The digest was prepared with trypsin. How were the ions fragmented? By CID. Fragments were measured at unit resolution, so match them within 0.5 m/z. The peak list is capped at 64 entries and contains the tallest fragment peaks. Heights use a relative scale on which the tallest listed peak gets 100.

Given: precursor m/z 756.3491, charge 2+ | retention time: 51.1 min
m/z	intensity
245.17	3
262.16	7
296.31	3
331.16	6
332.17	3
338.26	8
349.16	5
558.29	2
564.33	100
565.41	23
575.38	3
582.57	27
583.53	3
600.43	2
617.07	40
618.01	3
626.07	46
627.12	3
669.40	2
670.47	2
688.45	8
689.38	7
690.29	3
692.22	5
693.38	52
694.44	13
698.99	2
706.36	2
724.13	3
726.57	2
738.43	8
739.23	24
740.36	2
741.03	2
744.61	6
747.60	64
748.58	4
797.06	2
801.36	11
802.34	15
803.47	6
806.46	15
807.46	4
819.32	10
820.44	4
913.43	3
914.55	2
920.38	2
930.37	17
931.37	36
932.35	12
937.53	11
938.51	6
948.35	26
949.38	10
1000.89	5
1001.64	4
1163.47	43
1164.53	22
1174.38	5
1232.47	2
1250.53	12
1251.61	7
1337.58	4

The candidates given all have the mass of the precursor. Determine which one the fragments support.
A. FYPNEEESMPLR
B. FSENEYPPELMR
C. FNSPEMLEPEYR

The answer is C. Count of matched b and y ions: 1 for A, 1 for B and 17 for C.

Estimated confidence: near certain, 99%
Peak assignments:
245.17 b2-NH3
262.16 b2
331.16 b3-H2O
338.26 y2
349.16 b3
558.29 b5-NH3
564.33 y4
565.41 y4 isotope
575.38 b5
582.57 y9²⁺
617.07 y10-H2O²⁺
626.07 y10²⁺
688.45 b6-H2O
693.38 y5
694.44 y5 isotope
706.36 b6
747.60 prec-H2O²⁺
801.36 b7-H2O
802.34 b7-NH3
803.47 b7-NH3 isotope
806.46 y6
807.46 y6 isotope
819.32 b7
820.44 b7 isotope
930.37 b8-H2O
931.37 b8-NH3
932.35 b8-NH3 isotope
937.53 y7
938.51 y7 isotope
948.35 b8
949.38 b8 isotope
1163.47 y9
1164.53 y9 isotope
1250.53 y10
1251.61 y10 isotope
1337.58 b11